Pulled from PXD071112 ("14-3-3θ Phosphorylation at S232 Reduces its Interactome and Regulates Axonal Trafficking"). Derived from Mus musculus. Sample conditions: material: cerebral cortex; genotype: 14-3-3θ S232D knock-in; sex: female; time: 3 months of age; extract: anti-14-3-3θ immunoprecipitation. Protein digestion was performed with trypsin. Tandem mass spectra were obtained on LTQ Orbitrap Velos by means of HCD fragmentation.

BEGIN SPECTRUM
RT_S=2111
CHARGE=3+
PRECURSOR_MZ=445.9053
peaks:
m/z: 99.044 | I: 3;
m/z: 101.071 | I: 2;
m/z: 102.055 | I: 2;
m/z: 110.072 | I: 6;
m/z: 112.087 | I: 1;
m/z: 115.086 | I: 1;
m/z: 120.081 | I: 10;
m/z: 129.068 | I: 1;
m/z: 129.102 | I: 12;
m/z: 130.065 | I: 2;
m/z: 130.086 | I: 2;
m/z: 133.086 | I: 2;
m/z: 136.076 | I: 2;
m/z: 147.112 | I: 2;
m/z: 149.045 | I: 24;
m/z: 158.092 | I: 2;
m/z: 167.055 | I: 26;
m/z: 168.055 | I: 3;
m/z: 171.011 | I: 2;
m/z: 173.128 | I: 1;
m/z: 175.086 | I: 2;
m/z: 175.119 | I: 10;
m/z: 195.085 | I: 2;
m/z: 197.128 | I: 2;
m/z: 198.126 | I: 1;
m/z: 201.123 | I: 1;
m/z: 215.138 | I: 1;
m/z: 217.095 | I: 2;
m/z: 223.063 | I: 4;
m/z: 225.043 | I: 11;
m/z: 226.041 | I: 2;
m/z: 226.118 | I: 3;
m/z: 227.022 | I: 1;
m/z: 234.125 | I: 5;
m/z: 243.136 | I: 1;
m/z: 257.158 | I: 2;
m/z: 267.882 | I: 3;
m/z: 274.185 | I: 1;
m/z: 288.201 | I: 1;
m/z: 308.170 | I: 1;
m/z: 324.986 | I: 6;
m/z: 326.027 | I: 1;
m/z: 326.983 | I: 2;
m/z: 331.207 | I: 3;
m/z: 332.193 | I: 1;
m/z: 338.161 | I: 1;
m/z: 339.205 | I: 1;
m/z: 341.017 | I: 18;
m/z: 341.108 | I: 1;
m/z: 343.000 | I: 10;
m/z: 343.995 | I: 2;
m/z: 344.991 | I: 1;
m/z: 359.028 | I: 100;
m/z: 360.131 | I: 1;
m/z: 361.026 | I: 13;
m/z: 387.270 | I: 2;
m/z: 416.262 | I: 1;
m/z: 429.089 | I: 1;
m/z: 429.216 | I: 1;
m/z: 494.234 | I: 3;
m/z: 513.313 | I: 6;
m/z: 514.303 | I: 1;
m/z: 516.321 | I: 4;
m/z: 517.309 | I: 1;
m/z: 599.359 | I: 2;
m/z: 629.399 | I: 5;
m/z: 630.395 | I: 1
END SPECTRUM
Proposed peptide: HGLADLSEPQLR
Probability: 0.90
Modified residues: none
Formula: C57H94N18O19
Calculated monoisotopic mass: 1334.6943 Da
Matched intensity: 11%
Cleavages seen: 7 of 11
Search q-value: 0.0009
Order not fixed by the main ion series: H1-G2, A4-D5, L6-E8
Assigned peaks: {"101.071": "imm Q", "102.055": "imm E", "110.072": "imm H", "112.087": "imm R-NH3", "158.092": "y1-NH3", "175.119": "y1", "195.085": "b2", "257.158": "y4++", "288.201": "y2", "308.170": "b3", "416.262": "y3", "494.234": "b5", "513.313": "y4"}